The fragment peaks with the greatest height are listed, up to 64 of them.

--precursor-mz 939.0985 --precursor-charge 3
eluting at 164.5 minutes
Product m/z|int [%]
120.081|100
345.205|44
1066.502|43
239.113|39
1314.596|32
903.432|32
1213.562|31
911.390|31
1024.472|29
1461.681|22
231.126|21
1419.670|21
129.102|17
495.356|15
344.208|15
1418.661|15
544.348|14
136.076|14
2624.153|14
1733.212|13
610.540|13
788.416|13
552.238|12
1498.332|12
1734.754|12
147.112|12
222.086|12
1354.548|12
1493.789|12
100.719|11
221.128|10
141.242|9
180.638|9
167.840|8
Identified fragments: y1 147.112, y5 544.348, y7 788.416, y8 903.432, y9 1066.502, y10 1213.562, y11 1314.596, y12 1461.681, b2 239.113, b5 552.238, b8 911.390, b9 1024.472, y1-H2O 129.102, F immonium 120.081, Y immonium 136.076
Peptide: THPTDPDFLNSEFTFYDEDANLVK
Estimated probability: 99%
Mods: none | Calculated mass: 2814.2661 Da | Explained intensity: 61% | Source protein: Tyrosinase copper-binding domain-containing protein (LOC112286873, A0A2K1K1L4) | Measured neutral mass: 2814.274 Da

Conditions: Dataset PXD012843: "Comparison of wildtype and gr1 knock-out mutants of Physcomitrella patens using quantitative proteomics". Biological source: Physcomitrium patens. Experimental condition: material: protonema; treatment: low light; mixed genotypes: wild type background (plastid roGFP2 sensor line) and gr1 knockout. The protein sample was treated with trypsin for digestion. Spectra were acquired by HCD fragmentation; the instrument was Q Exactive.